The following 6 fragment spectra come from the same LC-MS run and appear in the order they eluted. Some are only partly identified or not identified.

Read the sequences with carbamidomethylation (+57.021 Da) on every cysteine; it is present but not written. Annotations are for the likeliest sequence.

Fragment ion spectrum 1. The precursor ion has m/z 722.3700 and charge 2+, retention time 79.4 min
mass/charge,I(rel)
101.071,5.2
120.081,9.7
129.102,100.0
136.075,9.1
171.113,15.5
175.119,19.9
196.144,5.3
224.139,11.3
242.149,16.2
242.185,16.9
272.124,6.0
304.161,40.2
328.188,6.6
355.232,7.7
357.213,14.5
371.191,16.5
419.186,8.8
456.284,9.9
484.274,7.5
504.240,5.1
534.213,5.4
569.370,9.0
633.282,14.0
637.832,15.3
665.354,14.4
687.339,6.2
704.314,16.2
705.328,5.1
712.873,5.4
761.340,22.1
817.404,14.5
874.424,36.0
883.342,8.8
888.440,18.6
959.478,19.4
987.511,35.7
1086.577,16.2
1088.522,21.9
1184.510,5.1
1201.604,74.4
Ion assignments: 175.119 = y1; 304.161 = y2; 504.240 = y4; 633.282 = y5; 704.314 = y6; 817.404 = y7; 888.440 = y8; 959.478 = y9; 1088.522 = y10; 1201.604 = y11; 665.354 = y12++; 272.124 = int EAA
Peptide call: [Carbamyl]-AKLEAAIAEAEER - 90%
Formula: C60H102N18O23; Bonds covered: 11 of 12; From protein: Keratin, type II cytoskeletal 7 (KRT7, P08729); Position in protein: 330-342; Species: Homo sapiens

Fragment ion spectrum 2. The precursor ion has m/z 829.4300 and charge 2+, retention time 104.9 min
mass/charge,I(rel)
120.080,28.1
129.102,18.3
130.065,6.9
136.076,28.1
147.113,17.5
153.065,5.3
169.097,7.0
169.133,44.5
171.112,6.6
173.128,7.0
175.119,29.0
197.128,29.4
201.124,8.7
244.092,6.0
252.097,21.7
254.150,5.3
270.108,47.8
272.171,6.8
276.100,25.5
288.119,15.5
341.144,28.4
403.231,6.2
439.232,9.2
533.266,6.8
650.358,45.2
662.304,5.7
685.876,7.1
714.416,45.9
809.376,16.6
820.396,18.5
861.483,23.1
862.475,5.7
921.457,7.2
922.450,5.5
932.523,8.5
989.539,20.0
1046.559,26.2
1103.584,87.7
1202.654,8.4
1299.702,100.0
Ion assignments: 175.119 = y1; 403.231 = y3; 714.416 = y6; 861.483 = y7; 932.523 = y8; 989.539 = y9; 1046.559 = y10; 1103.584 = y11; 1202.654 = y12; 1299.702 = y13; 650.358 = y13++; 685.876 = y14++; 288.119 = b3; 270.108 = b3-H2O; 341.144 = b4-H2O; 169.097 = int AP; 169.133 = int PV-CO; 197.128 = int PV; 254.150 = int PVG; 439.232 = int PVGGGA; 120.080 = imm F
Peptide call: [Acetyl]-GSTAPVGGGAFPTIVER - 99%
Formula: C73H116N20O24; Bonds covered: 11 of 16; From protein: Protein disulfide-isomerase A6 (PDIA6, Q15084); Position in protein: 393-409; Species: Homo sapiens

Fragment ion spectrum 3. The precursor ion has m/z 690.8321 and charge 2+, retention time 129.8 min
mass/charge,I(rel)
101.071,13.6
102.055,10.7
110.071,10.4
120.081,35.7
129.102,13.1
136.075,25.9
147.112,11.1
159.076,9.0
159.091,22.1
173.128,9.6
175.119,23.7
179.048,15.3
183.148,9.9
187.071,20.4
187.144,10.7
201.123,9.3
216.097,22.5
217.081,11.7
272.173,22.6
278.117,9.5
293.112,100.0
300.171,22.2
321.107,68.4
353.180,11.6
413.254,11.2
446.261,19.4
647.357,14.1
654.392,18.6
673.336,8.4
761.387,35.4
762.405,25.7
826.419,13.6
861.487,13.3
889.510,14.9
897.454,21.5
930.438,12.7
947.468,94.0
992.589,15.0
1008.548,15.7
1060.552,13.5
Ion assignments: 175.119 = y1; 761.387 = y7; 947.468 = y8; 1060.552 = y9; 321.107 = b2; 930.438 = b7-H2O; 293.112 = a2; 216.097 = int NT; 300.171 = int IW; 136.075 = imm Y; 159.091 = imm W
Peptide call: [Acetyl]-DYIWNTLNSGR - 99%
Formula: C61H89N17O20; Bonds covered: 4 of 10; From protein: Citrate synthase, mitochondrial (CS, O75390); Position in protein: 330-340; Species: Homo sapiens

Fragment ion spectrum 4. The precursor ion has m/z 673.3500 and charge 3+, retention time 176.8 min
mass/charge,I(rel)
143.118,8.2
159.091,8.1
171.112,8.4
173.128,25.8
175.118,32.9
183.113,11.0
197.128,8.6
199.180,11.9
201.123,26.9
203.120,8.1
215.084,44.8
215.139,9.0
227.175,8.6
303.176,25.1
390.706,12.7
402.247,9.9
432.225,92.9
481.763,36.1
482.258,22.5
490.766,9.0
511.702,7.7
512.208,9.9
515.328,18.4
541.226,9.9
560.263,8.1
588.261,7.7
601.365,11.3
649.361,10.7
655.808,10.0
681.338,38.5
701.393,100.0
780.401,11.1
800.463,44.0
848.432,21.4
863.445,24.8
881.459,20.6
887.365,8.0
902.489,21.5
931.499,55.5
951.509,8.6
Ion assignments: 175.118 = y1; 303.176 = y3; 402.247 = y4; 515.328 = y5; 701.393 = y7; 800.463 = y8; 931.499 = y9
Peptide call: [Carbamyl]-MM[Oxidation]AIAPNVTVMVGELVGAR - 60%; else [Carbamyl]-M[Oxidation]MAIAPNVTVMVGELVGAR - 30%
From protein: Nucleolar protein 58 (NOP58, Q9Y2X3); Position in protein: 279-297; Species: Homo sapiens

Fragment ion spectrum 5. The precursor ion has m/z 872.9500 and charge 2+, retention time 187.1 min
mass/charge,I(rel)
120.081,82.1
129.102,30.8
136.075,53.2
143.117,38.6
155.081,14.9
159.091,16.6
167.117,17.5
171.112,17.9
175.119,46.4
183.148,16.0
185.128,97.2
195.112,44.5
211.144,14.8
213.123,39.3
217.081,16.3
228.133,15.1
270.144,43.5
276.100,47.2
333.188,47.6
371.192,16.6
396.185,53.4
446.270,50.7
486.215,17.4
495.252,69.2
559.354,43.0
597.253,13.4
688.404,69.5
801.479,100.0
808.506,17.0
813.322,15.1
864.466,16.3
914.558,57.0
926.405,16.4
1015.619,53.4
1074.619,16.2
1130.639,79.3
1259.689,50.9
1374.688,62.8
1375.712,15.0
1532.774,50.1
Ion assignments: 175.119 = y1; 333.188 = y3; 446.270 = y4; 559.354 = y5; 688.404 = y6; 801.479 = y7; 914.558 = y8; 1015.619 = y9; 1130.639 = y10; 1259.689 = y11; 1532.774 = y14; 213.123 = b2; 270.144 = b3; 371.192 = b4; 486.215 = b5; 195.112 = b2-H2O; 597.253 = b6-H2O; 813.322 = b8-H2O; 926.405 = b9-H2O; 185.128 = a2; 143.117 = int LG-CO; 171.112 = int LG; 217.081 = int TD
Peptide call: [Acetyl]-GLGTDEDTLIEILASR - 99%
Formula: C74H125N19O29; Bonds covered: 13 of 15; From protein: Annexin A1 (ANXA1, P04083); Position in protein: 129-144; Species: Homo sapiens

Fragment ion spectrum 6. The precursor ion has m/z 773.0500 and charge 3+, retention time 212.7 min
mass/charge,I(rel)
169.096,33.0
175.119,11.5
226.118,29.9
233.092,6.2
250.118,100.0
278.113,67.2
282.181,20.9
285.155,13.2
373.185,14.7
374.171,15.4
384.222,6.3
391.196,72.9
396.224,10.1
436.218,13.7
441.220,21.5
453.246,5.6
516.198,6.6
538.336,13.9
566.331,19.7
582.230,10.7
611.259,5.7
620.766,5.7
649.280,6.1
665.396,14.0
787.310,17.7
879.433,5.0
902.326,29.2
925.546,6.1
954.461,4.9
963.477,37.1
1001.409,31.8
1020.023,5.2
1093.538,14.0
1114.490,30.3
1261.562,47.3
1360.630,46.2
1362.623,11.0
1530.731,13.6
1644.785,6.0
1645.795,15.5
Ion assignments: 175.119 = y1; 441.220 = y3; 787.310 = y6; 1001.409 = y8; 1114.490 = y9; 1261.562 = y10; 1360.630 = y11; 1530.731 = y13; 1644.785 = y14; 879.433 = y15++; 963.477 = y17++; 1020.023 = y18++; 278.113 = b2; 391.196 = b3; 373.185 = b3-H2O; 374.171 = b3-NH3; 250.118 = a2; 169.096 = int PA; 282.181 = int LPA; 285.155 = int ING; 384.222 = int NGIV; 396.224 = int PAIN; 453.246 = int PAING; 566.331 = int PAINGI; 1645.795 = y14 isotope
Peptide call: NYLPAINGIVFLVDCADHER selected as M+1 - 90%
Formula: C103H158N28O31S; Bonds covered: 12 of 19; From protein: Small COPII coat GTPase SAR1B (SAR1B, Q9Y6B6); Position in protein: 88-107; Species: Homo sapiens

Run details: Sample source (organism): Homo sapiens. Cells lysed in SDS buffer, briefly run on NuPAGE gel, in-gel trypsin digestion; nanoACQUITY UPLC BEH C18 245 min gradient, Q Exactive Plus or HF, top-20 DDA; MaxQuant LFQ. Sample conditions: material: cultured cells; medium: RPMI 1640 with 10% fetal calf serum. For digestion, trypsin was used. The peptide ions were fragmented by HCD.